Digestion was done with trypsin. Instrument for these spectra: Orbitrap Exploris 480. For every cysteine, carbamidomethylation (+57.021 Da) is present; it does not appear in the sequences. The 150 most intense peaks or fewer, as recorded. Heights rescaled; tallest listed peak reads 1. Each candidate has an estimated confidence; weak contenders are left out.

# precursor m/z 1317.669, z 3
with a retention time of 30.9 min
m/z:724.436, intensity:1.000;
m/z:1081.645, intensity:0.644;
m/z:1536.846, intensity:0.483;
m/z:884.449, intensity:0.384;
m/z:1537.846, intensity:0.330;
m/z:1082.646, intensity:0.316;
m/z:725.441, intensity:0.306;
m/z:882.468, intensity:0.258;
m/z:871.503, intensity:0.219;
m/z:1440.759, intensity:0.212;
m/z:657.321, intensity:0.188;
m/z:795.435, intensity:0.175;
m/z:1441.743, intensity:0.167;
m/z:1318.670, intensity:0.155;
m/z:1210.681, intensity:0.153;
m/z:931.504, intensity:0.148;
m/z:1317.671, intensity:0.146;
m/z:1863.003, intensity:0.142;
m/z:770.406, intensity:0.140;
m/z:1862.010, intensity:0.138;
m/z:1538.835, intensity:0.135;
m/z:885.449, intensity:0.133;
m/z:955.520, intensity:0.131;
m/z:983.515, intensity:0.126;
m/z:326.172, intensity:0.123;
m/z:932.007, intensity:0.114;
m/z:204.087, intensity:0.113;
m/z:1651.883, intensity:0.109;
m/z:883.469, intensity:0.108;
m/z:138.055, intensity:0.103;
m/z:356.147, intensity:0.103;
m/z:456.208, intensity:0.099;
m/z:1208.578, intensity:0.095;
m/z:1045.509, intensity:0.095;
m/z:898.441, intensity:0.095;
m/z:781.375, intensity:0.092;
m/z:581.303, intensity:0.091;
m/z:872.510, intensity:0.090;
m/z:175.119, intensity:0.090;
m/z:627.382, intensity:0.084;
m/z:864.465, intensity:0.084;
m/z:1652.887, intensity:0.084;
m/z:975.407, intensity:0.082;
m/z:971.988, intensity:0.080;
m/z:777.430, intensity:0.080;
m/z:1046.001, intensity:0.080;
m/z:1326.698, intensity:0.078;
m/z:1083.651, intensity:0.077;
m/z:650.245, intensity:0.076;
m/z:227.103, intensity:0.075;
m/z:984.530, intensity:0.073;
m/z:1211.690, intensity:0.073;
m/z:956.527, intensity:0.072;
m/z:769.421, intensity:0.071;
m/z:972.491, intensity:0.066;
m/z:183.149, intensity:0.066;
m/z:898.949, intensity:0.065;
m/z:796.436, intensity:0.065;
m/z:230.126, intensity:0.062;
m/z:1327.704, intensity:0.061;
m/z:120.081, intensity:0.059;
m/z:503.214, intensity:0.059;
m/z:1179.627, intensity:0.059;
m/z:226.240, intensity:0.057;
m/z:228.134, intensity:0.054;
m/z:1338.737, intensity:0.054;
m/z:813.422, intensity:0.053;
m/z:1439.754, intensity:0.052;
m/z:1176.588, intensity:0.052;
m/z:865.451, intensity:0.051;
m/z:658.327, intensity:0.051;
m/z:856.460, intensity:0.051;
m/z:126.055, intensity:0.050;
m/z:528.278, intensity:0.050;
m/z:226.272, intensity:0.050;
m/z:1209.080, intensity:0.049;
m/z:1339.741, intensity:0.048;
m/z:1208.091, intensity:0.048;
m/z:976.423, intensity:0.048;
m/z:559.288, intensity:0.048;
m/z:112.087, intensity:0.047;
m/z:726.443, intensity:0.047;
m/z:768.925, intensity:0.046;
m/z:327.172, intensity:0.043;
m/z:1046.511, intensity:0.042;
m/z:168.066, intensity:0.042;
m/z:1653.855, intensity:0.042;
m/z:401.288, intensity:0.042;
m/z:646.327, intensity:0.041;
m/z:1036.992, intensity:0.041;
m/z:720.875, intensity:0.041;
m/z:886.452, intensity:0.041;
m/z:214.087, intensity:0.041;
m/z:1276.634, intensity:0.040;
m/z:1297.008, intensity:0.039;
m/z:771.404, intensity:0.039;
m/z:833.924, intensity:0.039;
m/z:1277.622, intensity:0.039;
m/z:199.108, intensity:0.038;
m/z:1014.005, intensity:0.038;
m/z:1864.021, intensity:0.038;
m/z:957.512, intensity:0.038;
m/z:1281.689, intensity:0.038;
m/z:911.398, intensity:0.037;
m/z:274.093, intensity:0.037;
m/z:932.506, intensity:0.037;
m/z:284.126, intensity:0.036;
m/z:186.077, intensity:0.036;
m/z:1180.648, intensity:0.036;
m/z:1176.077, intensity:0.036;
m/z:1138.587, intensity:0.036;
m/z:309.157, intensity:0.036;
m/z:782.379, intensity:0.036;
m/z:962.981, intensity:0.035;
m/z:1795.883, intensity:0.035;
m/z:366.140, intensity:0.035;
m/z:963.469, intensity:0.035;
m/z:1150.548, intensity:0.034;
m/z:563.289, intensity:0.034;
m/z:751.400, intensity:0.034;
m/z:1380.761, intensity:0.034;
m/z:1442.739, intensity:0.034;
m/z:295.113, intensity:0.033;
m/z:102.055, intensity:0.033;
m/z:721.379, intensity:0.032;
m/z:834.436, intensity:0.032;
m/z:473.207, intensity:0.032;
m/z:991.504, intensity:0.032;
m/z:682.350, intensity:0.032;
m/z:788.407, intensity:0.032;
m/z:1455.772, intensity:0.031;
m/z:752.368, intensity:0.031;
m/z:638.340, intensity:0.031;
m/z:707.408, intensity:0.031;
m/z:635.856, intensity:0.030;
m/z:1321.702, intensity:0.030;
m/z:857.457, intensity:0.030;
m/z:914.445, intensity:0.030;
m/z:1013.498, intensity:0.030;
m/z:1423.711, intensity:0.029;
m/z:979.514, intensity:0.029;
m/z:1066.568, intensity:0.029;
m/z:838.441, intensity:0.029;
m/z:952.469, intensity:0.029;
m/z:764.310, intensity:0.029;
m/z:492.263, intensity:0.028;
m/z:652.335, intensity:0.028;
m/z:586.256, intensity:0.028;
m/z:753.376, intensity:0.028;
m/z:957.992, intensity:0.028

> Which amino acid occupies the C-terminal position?
Arginine (R)

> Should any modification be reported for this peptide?
Yes, oxidation on M18.

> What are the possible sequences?
KDHTVTLSPSLFNPEEFM(+15.99)PLDPTQEPIFPPELLR (confidence 0.99)

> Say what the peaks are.
y1+ +R: 175.119
y3+ +LL: 401.288
y5+ +PE: 627.382
y6+ +P: 724.436
y7+ +F: 871.503
y9+ +PI: 1081.645
y10+ +E: 1210.681
y11+ +Q: 1338.737
y13+ +PT: 1536.846
y13++: 768.925
y14+ +D: 1651.883
y16+ +PL: 1862.010
y16++: 931.504
b5+: 581.303
b6+ +T: 682.350
b7+ +L: 795.435
b8+ +S: 882.468
b9+ +P: 979.514
b10+ +S: 1066.568
b11+ +L: 1179.627
b12+ +F: 1326.698
b13+ +N: 1440.759
b13++: 720.875
b15++ +PE: 833.924
b16+ +E: 1795.883
b16++: 898.441
b17++ +F: 971.988
b18++ +M(+15.99): 1045.509
b20++ +PL: 1150.548
b21++ +D: 1208.091
y6-NH3+: 707.408
y11-NH3+: 1321.702
b2-NH3+: 227.103
b5-H2O+: 563.289
b7-H2O+: 777.430
b8-H2O+: 864.465
b8-NH3+: 865.451
b13-NH3+: 1423.711
b17-H2O++: 962.981
b17-NH3++: 963.469
b18-NH3++: 1036.992
precursor+++: 1317.671
PT internal: 199.108
FM(+15.99) internal: 295.113
PLD internal: 326.172
PEE internal: 356.147
PTQE internal: 456.208
M(+15.99)PLD internal: 473.207
PEEF internal: 503.214
PSLFN internal: 559.288
PEEFM(+15.99) internal: 650.245
E immonium: 102.055
R-NH3 immonium: 112.087
F immonium: 120.081
PLD internal M+1: 327.172
b13++ M+1: 721.379
y6+ M+1: 725.441
y6+ M+2: 726.443
y13++ M+1: 769.421
b7+ M+1: 796.436
y7+ M+1: 872.510
b8+ M+1: 883.469
b16++ M+1: 898.949
y16++ M+1: 932.007
y16++ M+2: 932.506
b17++ M+1: 972.491
y9+ M+1: 1082.646
y9+ M+2: 1083.651
y10+ M+1: 1211.690
b12+ M+1: 1327.704
y11+ M+1: 1339.741
y13+ M+1: 1537.846
y14+ M+1: 1652.887
y16+ M+1: 1863.003
y16+ M+2: 1864.021

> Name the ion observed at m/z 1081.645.
You are looking at y9+ at m/z 1081.645, which corresponds to the last 9 residues (PIFPPELLR), charge 1+.

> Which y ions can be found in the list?
y1, y3, y5, y6, y7, y9, y10, y11, y13, y14 and y16.

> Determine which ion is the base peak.
m/z 724.436: y6+, the last 6 residues (PPELLR), charge 1+.

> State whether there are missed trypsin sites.
The missed-cleavage count is 1, with no cut after K1.